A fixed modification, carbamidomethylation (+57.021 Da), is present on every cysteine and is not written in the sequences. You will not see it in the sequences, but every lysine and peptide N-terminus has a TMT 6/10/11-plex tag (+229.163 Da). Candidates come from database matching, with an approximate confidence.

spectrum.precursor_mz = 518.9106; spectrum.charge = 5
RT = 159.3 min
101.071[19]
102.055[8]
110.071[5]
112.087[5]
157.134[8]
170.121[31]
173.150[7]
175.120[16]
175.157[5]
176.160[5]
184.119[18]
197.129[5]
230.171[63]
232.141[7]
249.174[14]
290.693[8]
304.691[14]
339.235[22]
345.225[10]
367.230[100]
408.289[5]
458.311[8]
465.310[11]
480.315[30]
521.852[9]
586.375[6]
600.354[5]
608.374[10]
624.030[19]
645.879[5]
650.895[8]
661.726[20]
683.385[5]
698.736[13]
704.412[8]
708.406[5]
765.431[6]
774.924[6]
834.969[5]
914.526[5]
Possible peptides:
#1 HLQLAIRNDEELNKLLGR - almost certain, 99%
Modified residues: only the fixed ones
Theoretical neutral mass: 2589.5120 Da
Precursor mass error: +1.8 ppm
Cleavages seen: 16 of 17
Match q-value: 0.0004
Neutral mass: 2589.517 Da
Order taken from the database: I6-R7
Annotation: [(101.07, "Imm-Q"), (102.06, "Imm-E"), (110.07, "Imm-H"), (112.09, "Imm-R-NH3"), (175.12, "y1+"), (184.12, "b1++"), (230.17, "tag ion"), (232.14, "y2+"), (304.69, "b3++"), (339.24, "a1+"), (345.23, "y3+"), (367.23, "b1+"), (408.29, "y5++"), (458.31, "y4+"), (465.31, "y6++"), (480.32, "b2+"), (521.85, "y7++"), (586.38, "y8++"), (600.35, "y13+++"), (608.37, "b3+"), (624.03, "y14+++"), (645.88, "b9++"), (650.90, "y9++"), (661.73, "y15+++"), (704.41, "y16+++"), (708.41, "y10++"), (765.43, "y11++"), (774.92, "b11++"), (834.97, "y12-NH3++")]

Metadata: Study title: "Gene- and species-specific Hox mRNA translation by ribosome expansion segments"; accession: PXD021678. The sample comes from Mus musculus. Sample conditions: strain: C3H/10T1/2; material: cell lysate; extract: 4xS1m aptamer RNA pulldown, RNase A eluate. Proteolysis: trypsin. These are HCD spectra acquired on LTQ Orbitrap Elite.